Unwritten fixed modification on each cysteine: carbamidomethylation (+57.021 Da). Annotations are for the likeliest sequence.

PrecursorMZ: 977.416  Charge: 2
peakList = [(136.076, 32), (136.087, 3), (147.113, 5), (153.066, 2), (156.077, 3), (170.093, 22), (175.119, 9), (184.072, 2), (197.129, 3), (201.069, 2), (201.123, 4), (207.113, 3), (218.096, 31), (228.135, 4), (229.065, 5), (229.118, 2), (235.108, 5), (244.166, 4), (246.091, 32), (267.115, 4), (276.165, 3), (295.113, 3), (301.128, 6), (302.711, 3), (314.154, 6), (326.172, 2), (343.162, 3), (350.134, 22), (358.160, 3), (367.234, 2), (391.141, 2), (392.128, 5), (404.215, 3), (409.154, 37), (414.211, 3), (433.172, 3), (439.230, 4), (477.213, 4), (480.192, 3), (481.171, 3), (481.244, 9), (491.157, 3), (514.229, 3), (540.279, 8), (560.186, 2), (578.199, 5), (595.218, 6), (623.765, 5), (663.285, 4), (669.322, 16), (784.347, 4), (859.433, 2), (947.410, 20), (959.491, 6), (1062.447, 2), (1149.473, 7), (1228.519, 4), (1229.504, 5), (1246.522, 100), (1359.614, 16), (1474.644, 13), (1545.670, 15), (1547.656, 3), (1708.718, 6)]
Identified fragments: 175.119 y1, 276.165 y2, 439.230 y3, 540.279 y4, 669.322 y5, 784.347 y6, 947.410 y7, 1062.447 y8, 1149.473 y9, 1246.522 y10, 623.765 y10²⁺, 1359.614 y11, 1474.644 y12, 1545.670 y13, 246.091 b2, 409.154 b3, 480.192 b4, 595.218 b5, 1228.519 y10-H2O, 1229.504 y10-NH3, 229.065 b2-NH3, 391.141 b3-H2O, 392.128 b3-NH3, 218.096 a2, 201.123 int DL-CO, 207.113 int YA-CO, 229.118 int DL, 235.108 int YA, 267.115 int MY-CO, 295.113 int MY, 326.172 int DLP, 350.134 int YAD, 136.076 imm(Y)
Leading candidate: NMYADLPSDYDETYTR
Confidence: 99%
Not ruled out: none
PTMs: none | Calculated monoisotopic mass: 1952.8098 Da | Matched intensity: 76% | Bonds covered: 14 of 15 | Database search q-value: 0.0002 | From protein: Probable manganese-transporting ATPase catp-8 (catp-8, P90747) | Residues: 615-630 | Taxon: Caenorhabditis elegans | Neutral mass: 1952.817 Da | Order not fixed by the main ion series: N1-M2

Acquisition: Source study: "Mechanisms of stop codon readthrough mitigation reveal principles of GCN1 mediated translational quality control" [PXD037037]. Species listed for the study: Caenorhabditis elegans and Homo sapiens. Worm lysates were used for GFP-Trap or UV-crosslinked biotinylated-probe mRNA pull-down. Bound proteins were digested on-bead with the iST kit (trypsin) and measured label-free on a Q Exactive HF. The protease used was trypsin. Peptides were fragmented with HCD and the spectra were recorded on Q Exactive HF.